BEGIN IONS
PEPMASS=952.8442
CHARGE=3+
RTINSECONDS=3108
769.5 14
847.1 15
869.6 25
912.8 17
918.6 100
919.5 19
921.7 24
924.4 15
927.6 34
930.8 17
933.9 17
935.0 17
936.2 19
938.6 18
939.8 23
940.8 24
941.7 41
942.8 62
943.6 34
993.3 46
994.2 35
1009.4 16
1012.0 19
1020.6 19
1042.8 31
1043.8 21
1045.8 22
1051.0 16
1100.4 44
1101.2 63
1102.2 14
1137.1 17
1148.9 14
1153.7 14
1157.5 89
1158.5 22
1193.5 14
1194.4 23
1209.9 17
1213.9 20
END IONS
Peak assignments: none made
What it could be: no confident match
Neutral mass: 2855.511 Da

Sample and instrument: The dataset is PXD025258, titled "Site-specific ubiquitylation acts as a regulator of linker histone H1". Conditions of this sample: method: intact protein mass, micrOTOF II ESI-TOF. Protein digestion was performed with trypsin. Frag. method: CID. Fragment tolerance: 0.5 m/z.